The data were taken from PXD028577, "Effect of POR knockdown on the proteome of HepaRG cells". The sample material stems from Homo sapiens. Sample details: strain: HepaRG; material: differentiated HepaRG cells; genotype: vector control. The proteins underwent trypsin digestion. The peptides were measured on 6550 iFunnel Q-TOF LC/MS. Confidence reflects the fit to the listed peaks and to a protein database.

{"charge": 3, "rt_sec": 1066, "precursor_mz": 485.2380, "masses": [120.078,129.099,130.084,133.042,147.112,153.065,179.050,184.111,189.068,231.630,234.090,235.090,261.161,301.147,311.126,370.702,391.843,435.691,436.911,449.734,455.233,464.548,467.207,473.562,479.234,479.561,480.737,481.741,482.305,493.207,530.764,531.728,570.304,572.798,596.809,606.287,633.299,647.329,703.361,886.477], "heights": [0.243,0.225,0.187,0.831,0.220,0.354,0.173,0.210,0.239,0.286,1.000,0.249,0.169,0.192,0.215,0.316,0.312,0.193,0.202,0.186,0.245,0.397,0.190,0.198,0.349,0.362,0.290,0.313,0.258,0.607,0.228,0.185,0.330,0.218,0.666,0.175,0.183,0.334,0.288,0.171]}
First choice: C[Carbamidomethyl]TGYRPIIDAC[Carbamidomethyl]K (prob. 90%)
Mods: carbamidomethylation on C1 and carbamidomethylation on C11
Chemical formula: C61H100N18O19S2
Theoretical neutral mass: 1452.6854 Da
Mass error: +4.7 ppm
Intensity explained: 41%
Cleavages seen: 5 of 11
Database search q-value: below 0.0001
Residues the ladder does not order: G3-I7, D9-C11
Peaks accounted for: 130.084 (y1-NH3); 133.042 (a1); 147.112 (y1); 234.090 (a2); 311.126 (b5-NH3 2+); 479.234 (p-H2O 3+); 479.561 (p-NH3 3+); 493.207 (y4); 596.809 (y10 2+); 606.287 (y5); 647.329 (y11 2+)